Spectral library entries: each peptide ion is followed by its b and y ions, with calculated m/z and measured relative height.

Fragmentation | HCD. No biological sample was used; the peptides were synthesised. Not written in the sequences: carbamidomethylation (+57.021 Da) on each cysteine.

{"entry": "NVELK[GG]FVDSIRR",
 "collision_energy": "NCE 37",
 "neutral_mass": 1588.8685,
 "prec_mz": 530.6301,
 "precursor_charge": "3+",
 "MZ": [175.119, 214.119, 266.172, 323.685, 331.220, 343.161, 373.219, 446.754, 531.336, 567.823, 624.365, 630.335, 646.363, 688.886, 738.420, 745.432, 892.500],
 "relInt": [32, 19, 21, 3, 2, 7, 5, 29, 31, 32, 47, 4, 5, 100, 10, 3, 4],
 "label": ["y1", "b2", "y4(2+)", "y5(2+)", "y2", "b3", "y6(2+)", "y7(2+)", "y4", "y8(2+)", "y9(2+)", "b10(2+)", "y5", "y10(2+)", "y11(2+)", "y6", "y7"]}

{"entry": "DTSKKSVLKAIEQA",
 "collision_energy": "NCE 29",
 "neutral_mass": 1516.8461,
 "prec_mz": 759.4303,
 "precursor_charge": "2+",
 "MZ": [217.082, 218.114, 347.156, 494.295, 529.814, 560.304, 586.356, 607.877, 647.336, 650.877, 651.393, 659.372, 701.917, 714.906, 746.404, 772.456, 859.488, 958.557, 987.583, 1058.620, 1086.652, 1171.704, 1300.747],
 "relInt": [22, 56, 22, 11, 44, 33, 33, 11, 22, 67, 33, 44, 22, 100, 22, 22, 44, 33, 22, 22, 33, 44, 22],
 "label": ["b2", "y2", "y3", "b9(2+)", "b10(2+)", "b5", "b11(2+)", "y11(2+)", "b6", "b12(2+)", "y12(2+)", "y6", "y13(2+)", "b13(2+)", "b7", "y7", "b8", "y9", "b9", "b10", "y10", "b11", "b12"]}

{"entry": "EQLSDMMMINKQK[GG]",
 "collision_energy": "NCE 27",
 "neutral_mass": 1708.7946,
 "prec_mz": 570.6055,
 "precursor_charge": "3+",
 "MZ": [258.108, 261.156, 372.722, 389.214, 438.242, 503.762, 517.309, 569.282, 573.251, 626.796, 631.352, 661.301, 670.312, 704.292, 726.854, 744.436, 835.332, 875.477, 966.373, 1006.517, 1079.457],
 "relInt": [18, 30, 8, 10, 7, 8, 26, 8, 5, 5, 100, 8, 37, 21, 28, 67, 19, 53, 7, 17, 5],
 "label": ["b2", "y1", "y5(2+)", "y2", "y6(2+)", "y7(2+)", "y3", "y8(2+)", "b5", "y9(2+)", "y4", "b11(2+)", "y10(2+)", "b6", "y11(2+)", "y5", "b7", "y6", "b8", "y7", "b9"]}

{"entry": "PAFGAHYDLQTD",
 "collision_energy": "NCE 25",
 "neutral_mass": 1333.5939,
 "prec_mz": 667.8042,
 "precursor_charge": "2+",
 "MZ": [134.045, 169.097, 235.092, 363.151, 430.190, 486.732, 550.762, 581.283, 601.285, 859.373, 972.457, 1019.443, 1100.516, 1166.511],
 "relInt": [29, 27, 100, 13, 23, 24, 89, 16, 66, 28, 48, 12, 77, 17],
 "label": ["y1", "b2", "y2", "y3", "b8(2+)", "b9(2+)", "b10(2+)", "b6", "b11(2+)", "b8", "b9", "y9", "b10", "y10"]}

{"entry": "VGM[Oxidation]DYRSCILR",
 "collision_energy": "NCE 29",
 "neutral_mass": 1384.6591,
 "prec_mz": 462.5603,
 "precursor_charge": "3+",
 "MZ": [157.097, 175.119, 288.203, 304.133, 401.287, 402.729, 419.159, 484.261, 541.774, 561.318, 615.292, 643.803, 648.350],
 "relInt": [6, 9, 5, 1, 2, 2, 1, 56, 20, 1, 19, 100, 5],
 "label": ["b2", "y1", "y2", "b3", "y3", "y6(2+)", "b4", "y7(2+)", "y8(2+)", "y4", "y9(2+)", "y10(2+)", "y5"]}

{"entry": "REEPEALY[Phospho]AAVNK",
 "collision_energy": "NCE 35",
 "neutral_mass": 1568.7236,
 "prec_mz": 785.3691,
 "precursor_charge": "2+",
 "MZ": [147.113, 261.156, 286.151, 356.667, 360.224, 413.209, 415.194, 431.261, 502.298, 512.246, 534.724, 570.242, 641.289, 712.326, 825.410, 929.449, 1068.440, 1139.477, 1155.545, 1210.514, 1309.582, 1423.625],
 "relInt": [31, 100, 13, 5, 24, 6, 52, 13, 8, 2, 58, 11, 34, 43, 73, 4, 35, 32, 5, 79, 34, 13],
 "label": ["y1", "y2", "b2", "b6(2+)", "y3", "b7(2+)", "b3", "y4", "y5", "b4", "b8(2+)", "b9(2+)", "b5", "b6", "b7", "y8", "b8", "b9", "y10", "b10", "b11", "b12"]}

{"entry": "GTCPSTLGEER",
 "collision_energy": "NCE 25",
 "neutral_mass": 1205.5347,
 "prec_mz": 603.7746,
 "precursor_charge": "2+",
 "MZ": [159.076, 304.162, 319.107, 433.204, 444.725, 490.226, 524.740, 603.310, 704.357, 717.324, 791.389, 888.442, 1048.473],
 "relInt": [2, 3, 15, 1, 12, 11, 71, 12, 4, 2, 5, 100, 6],
 "label": ["b2", "y2", "b3", "y3", "y8(2+)", "y4", "y9(2+)", "y5", "y6", "b7", "y7", "y8", "y9"]}

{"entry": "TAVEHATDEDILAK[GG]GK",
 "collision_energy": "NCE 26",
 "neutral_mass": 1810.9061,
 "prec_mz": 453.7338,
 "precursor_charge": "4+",
 "MZ": [147.113, 173.092, 204.134, 259.158, 272.160, 315.700, 372.242, 413.190, 446.272, 477.712, 517.309, 535.225, 538.262, 591.767, 609.299, 630.393, 710.347, 743.477, 825.374, 954.416, 1069.443, 1182.527],
 "relInt": [2, 15, 9, 4, 2, 12, 1, 3, 31, 5, 100, 54, 2, 3, 3, 40, 4, 1, 4, 3, 62, 5],
 "label": ["y1", "b2", "y2", "y4(2+)", "b3", "y5(2+)", "y6(2+)", "b8(2+)", "y3", "b9(2+)", "y4", "b10(2+)", "b5", "b11(2+)", "b6", "y5", "b7", "y6", "b8", "b9", "b10", "b11"]}

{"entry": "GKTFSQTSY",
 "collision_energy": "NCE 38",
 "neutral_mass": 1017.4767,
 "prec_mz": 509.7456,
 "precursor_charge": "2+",
 "MZ": [182.081, 186.124, 269.113, 287.171, 370.161, 434.240, 521.272, 649.330, 750.378, 837.410],
 "relInt": [100, 33, 44, 10, 4, 12, 8, 8, 3, 2],
 "label": ["y1", "b2", "y2", "b3", "y3", "b4", "b5", "b6", "b7", "b8"]}

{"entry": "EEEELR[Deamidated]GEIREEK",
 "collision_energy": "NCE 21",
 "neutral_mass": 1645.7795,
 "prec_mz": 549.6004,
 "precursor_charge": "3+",
 "MZ": [259.092, 276.155, 281.153, 337.695, 402.217, 430.727, 509.270, 565.812, 630.333, 694.854, 759.376],
 "relInt": [19, 4, 2, 6, 3, 100, 68, 64, 45, 54, 3],
 "label": ["b2", "y2", "y4(2+)", "y5(2+)", "y6(2+)", "y7(2+)", "y8(2+)", "y9(2+)", "y10(2+)", "y11(2+)", "y12(2+)"]}

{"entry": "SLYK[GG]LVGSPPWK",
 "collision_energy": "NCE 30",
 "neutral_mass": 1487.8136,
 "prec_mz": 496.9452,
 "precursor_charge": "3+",
 "MZ": [147.113, 201.123, 264.152, 303.666, 333.192, 364.187, 430.245, 527.298, 563.324, 606.325, 614.330, 644.856, 671.351, 701.398, 719.409, 770.420, 883.504],
 "relInt": [9, 42, 18, 3, 6, 4, 19, 98, 8, 13, 12, 24, 100, 4, 23, 41, 26],
 "label": ["y1", "b2", "y4(2+)", "b4(2+)", "y2", "b3", "y3", "y4", "y9(2+)", "b4", "y5", "y10(2+)", "y6", "y11(2+)", "b5", "y7", "y8"]}

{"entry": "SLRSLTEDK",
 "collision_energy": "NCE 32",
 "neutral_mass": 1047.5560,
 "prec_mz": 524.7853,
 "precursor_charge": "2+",
 "MZ": [147.113, 201.123, 262.140, 357.224, 391.182, 444.257, 557.341, 658.388, 692.346, 787.431, 902.458],
 "relInt": [100, 8, 93, 9, 9, 9, 21, 16, 11, 77, 84],
 "label": ["y1", "b2", "y2", "b3", "y3", "b4", "b5", "b6", "y6", "b7", "b8"]}